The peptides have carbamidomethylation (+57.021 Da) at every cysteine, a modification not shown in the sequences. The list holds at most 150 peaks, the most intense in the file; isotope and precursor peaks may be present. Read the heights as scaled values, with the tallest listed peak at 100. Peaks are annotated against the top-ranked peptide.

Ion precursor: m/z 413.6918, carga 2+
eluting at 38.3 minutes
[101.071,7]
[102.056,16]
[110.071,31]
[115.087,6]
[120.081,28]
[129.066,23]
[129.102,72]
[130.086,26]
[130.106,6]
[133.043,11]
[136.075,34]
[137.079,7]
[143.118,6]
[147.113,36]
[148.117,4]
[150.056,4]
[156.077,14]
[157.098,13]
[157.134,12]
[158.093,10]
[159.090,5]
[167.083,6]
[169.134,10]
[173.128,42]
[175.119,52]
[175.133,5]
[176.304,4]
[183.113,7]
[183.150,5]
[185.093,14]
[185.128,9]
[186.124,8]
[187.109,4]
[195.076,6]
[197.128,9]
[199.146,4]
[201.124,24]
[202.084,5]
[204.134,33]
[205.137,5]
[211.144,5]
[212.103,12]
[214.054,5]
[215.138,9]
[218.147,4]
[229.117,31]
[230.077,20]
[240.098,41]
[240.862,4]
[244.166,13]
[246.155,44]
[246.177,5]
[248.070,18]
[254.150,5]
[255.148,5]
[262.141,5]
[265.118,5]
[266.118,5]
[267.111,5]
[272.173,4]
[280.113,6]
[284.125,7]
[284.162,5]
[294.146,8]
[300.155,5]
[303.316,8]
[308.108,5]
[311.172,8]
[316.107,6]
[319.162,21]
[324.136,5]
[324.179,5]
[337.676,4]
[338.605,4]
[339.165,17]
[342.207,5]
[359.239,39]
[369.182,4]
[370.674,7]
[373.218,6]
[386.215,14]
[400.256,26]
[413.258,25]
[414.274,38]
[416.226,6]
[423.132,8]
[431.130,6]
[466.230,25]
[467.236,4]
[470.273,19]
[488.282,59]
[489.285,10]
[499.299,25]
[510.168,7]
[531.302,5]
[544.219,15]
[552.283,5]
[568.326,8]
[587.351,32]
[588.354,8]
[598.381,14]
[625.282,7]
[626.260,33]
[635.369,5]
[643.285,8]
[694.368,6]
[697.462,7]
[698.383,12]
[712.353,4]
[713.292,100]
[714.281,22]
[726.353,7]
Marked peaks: 147.113 (y1 +K); 204.134 (y2 +G); 319.162 (y3 +D); 466.230 (y4 +F); 626.260 (y5 +C); 713.292 (y6 +S); 201.124 (b2 +IS); 129.102 (y1-H2O); 130.086 (y1-NH3); 186.124 (y2-H2O); 187.109 (y2-NH3); 183.113 (b2-H2O); 173.128 (a2); 423.132 (int CFD); 510.168 (int SCFD); 120.081 (imm. F); 133.043 (imm. C(cam)); 130.106 (y1-H2O iso1); 148.117 (y1 iso1); 205.137 (y2 iso1); 467.236 (y4 iso1)
Peptide candidates: {"ISCFDGK": "99%"}
Chemical formula: C35H55N9O12S; Theoretical neutral mass: 825.3691 Da; Precursor error: -0.1 ppm; Bond coverage: 6 of 6; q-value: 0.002; Neutral mass: 825.369 Da

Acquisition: The proteins were cleaved with trypsin. Fragmentation | HCD.